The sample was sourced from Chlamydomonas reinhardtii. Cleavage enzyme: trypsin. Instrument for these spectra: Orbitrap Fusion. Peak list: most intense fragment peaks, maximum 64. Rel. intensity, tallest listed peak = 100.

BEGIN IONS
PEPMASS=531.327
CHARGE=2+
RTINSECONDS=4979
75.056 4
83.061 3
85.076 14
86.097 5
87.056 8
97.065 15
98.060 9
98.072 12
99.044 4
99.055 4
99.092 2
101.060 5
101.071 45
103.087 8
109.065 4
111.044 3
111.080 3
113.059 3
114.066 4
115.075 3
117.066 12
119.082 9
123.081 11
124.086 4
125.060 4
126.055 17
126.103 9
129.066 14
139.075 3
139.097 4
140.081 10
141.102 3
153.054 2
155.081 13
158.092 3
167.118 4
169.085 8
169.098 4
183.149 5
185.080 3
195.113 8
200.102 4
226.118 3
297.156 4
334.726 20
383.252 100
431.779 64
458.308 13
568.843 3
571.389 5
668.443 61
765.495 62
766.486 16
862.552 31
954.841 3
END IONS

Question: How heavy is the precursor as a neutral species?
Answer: 1060.639 Da, from (m/z − 1.00728) × 2.

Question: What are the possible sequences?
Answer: AGAPPPLLLGR - secure

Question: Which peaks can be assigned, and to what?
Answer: 458.308 y(4), 571.389 y(5), 668.443 y(6), 334.726 y(6)++, 765.495 y(7), 383.252 y(7)++, 862.552 y(8), 431.779 y(8)++, 129.066 b(2), 200.102 b(3), 297.156 b(4), 158.092 y(1)-NH3, 101.071 a(2), 141.102 int(AP-CO), 167.118 int(PP-CO), 169.098 int(AP), 195.113 int(PP), 226.118 int(GAP), 86.097 imm. L/I

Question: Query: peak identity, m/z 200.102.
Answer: The peak at m/z 200.102 comes from b(3), that is, the first 3 residues (AGA), charge 1+.

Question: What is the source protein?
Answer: SRCR domain-containing protein (CHLRE_04g230536v5, A0A2K3DUW9), residues 727 to 737.